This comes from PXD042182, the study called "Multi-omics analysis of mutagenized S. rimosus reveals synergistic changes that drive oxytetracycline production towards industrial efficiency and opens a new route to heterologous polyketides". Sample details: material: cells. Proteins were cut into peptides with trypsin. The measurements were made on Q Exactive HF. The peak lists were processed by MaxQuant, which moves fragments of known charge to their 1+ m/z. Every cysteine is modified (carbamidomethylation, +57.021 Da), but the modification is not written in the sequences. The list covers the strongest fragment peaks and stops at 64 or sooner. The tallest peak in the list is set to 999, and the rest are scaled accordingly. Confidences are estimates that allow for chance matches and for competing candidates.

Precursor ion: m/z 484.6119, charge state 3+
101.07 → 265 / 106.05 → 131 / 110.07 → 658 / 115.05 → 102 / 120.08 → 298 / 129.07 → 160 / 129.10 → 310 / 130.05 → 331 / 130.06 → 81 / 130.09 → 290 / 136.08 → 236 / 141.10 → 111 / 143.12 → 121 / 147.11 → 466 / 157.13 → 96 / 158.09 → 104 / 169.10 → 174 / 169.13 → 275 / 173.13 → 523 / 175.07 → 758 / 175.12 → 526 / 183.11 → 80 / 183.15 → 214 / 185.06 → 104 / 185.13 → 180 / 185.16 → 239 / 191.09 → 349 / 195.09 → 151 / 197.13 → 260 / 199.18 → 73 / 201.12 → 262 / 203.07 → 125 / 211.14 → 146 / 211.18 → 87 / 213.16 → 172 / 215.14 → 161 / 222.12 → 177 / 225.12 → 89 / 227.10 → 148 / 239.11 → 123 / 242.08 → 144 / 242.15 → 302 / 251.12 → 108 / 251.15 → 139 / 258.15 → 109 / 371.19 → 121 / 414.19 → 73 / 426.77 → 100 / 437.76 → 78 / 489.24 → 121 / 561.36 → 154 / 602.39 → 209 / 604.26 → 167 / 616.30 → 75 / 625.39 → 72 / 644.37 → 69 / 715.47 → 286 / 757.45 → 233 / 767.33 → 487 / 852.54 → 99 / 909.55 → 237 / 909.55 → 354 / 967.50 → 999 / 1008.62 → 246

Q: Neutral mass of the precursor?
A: 1450.814 Da, found by subtracting 1.00728 from the m/z and multiplying the difference by 3.

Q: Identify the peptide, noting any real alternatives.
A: DSGALVGHILQTLK, probability 99%

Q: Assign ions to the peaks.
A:
147.11 → y1
602.39 → y5
715.47 → y6
852.54 → y7
426.77 → y7^2
909.55 → y8
1008.62 → y9
561.36 → y10^2
625.39 → y12^2
203.07 → b2
129.10 → y1-H2O
130.09 → y1-NH3
185.06 → b2-H2O
242.08 → b3-H2O
175.07 → a2
242.15 → int GAL
101.07 → imm(Q)
110.07 → imm(H)

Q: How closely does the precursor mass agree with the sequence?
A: By calculation the m/z is 484.6121, which means an error of -0.3 ppm.

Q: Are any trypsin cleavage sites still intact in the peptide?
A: No.